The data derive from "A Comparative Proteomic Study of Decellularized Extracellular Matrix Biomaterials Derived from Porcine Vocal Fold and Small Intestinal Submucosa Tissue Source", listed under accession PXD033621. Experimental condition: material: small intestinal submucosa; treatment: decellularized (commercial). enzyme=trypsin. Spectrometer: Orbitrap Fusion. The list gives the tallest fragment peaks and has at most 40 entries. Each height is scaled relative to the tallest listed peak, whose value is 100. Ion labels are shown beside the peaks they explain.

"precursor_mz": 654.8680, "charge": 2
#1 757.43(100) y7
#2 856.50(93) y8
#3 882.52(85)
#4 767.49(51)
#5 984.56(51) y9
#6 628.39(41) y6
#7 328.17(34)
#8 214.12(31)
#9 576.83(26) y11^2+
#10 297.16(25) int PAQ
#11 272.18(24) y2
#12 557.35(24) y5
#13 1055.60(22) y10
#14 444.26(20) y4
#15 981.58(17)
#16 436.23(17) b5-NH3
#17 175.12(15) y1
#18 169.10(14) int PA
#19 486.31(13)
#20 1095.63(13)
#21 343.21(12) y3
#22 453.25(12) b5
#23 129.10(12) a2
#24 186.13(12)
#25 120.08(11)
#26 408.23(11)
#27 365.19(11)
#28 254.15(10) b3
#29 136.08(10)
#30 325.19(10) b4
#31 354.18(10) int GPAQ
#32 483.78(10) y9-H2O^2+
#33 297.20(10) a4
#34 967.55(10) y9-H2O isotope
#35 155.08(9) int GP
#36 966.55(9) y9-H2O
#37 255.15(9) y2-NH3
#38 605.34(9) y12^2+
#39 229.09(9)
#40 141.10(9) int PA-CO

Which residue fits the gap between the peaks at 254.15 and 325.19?
For a gap of 71.04, the match is alanine (A), with residue mass 71.04.

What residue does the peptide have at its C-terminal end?
R (arginine).

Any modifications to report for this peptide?
No, none.

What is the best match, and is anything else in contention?
VGPAQVEALTAPR
Confidence in the match: very high, 99%
Likely also present: VNNVDLPAPITR/2 at m/z 654.87, with 214.12 = b2 | 328.17 = b3 | 486.31 = y4 | 767.49 = y7 | 882.52 = y8 | 981.58 = y9 | 1095.63 = y10